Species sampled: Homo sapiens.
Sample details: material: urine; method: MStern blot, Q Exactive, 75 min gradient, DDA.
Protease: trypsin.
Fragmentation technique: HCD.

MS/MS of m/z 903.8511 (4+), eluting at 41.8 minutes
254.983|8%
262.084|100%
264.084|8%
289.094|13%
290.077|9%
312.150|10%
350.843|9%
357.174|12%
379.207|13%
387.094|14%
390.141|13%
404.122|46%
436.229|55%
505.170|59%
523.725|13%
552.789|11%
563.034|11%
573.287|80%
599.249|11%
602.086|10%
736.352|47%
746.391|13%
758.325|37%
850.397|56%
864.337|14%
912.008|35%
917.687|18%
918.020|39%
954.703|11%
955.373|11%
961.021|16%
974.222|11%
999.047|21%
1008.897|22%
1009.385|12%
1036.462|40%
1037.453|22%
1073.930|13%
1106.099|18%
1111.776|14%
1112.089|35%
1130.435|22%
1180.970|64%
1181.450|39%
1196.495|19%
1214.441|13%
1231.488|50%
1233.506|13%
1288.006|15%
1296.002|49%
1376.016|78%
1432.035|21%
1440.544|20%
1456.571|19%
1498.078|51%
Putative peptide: TC[Carbamidomethyl]QDINEC[Carbamidomethyl]ETTNEC[Carbamidomethyl]REDEMC[Carbamidomethyl]WNYHGGFR at M+1, probability 90%
Mods: carbamidomethylation on C2, carbamidomethylation on C8, carbamidomethylation on C14 and carbamidomethylation on C20
Calculated monoisotopic mass: 3610.3701 Da
Intensity explained: 66%
Cleavages seen: 18 of 27
Measured neutral mass: 3611.375 Da (M+1 peak)
What each peak is:
254.983|8% "n/a"
262.084|100% "b_2"
264.084|8% "n/a"
289.094|13% "internal C[Carbamidomethyl]Q"
290.077|9% "internal EC[Carbamidomethyl]"
312.150|10% "n/a"
350.843|9% "n/a"
357.174|12% "internal QDI"
379.207|13% "y_3"
387.094|14% "n/a"
390.141|13% "b_3"
404.122|46% "internal C[Carbamidomethyl]QD"
436.229|55% "y_4"
505.170|59% "b_4"
523.725|13% "n/a"
552.789|11% "n/a"
563.034|11% "n/a"
573.287|80% "y_5"
599.249|11% "n/a"
602.086|10% "n/a"
736.352|47% "y_6"
746.391|13% "n/a"
758.325|37% "n/a"
850.397|56% "y_7"
864.337|14% "y_20^3+"
912.008|35% "n/a"
917.687|18% "y_21^3+"
918.020|39% "y_21^3+ M+1"
954.703|11% "n/a"
955.373|11% "n/a"
961.021|16% "n/a"
974.222|11% "n/a"
999.047|21% "n/a"
1008.897|22% "y_15^2+"
1009.385|12% "n/a"
1036.462|40% "y_8"
1037.453|22% "n/a"
1073.930|13% "n/a"
1106.099|18% "n/a"
1111.776|14% "n/a"
1112.089|35% "n/a"
1130.435|22% "y_17^2+"
1180.970|64% "y_18^2+"
1181.450|39% "n/a"
1196.495|19% "y_9"
1214.441|13% "n/a"
1231.488|50% "y_19^2+"
1233.506|13% "n/a"
1288.006|15% "n/a"
1296.002|49% "y_20^2+"
1376.016|78% "y_21^2+"
1432.035|21% "y_22-17^2+"
1440.544|20% "y_22^2+"
1456.571|19% "y_11"
1498.078|51% "n/a"